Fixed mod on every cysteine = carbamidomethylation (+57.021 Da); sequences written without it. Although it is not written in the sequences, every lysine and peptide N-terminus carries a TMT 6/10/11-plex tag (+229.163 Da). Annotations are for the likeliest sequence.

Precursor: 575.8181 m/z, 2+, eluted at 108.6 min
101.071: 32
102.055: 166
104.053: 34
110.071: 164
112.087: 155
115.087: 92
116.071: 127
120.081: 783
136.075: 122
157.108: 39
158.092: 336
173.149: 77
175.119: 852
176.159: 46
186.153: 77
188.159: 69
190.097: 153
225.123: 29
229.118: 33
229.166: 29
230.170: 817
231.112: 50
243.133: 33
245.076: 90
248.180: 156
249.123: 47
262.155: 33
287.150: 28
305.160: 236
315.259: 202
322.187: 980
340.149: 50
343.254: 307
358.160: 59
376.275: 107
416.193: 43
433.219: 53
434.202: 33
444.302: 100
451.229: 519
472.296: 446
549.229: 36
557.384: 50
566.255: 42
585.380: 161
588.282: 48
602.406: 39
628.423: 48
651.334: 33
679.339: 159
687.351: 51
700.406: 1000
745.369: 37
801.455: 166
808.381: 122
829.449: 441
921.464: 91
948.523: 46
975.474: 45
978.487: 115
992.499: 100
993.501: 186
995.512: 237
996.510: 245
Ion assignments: 175.119 = y1; 322.187 = y2; 451.229 = y3; 566.255 = y4; 679.339 = y5; 808.381 = y6; 343.254 = b1; 472.296 = b2; 585.380 = b3; 700.406 = b4; 829.449 = b5; 157.108 = y1-H2O; 158.092 = y1-NH3; 305.160 = y2-NH3; 433.219 = y3-H2O; 434.202 = y3-NH3; 549.229 = y4-NH3; 315.259 = a1; 444.302 = a2; 557.384 = a3; 801.455 = a5; 225.123 = internal EL-H2O; 229.118 = internal LD; 243.133 = internal EL; 245.076 = internal DE; 340.149 = internal ELD-H2O; 358.160 = internal ELD; 102.055 = imm E; 112.087 = imm R-NH3; 120.081 = imm F; 230.170 = tag ion
Match: LELDEFR [99%]
PTMs: only the fixed ones
Calculated monoisotopic mass: 1149.6233 Da
Share of listed intensity explained: 75%
Bond coverage: 6 of 6
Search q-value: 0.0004
Species: Mus musculus

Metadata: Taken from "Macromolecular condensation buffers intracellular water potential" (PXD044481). Sample species: Mus musculus. Conditions of this sample: material: primary lung fibroblasts; tmt channels: control, hypoosmotic, hyperosmotic, low temperature, high temperature (duplicates) mixed in one run. The peptides result from digestion with trypsin. Precursors were fragmented using HCD; instrument: Q Exactive.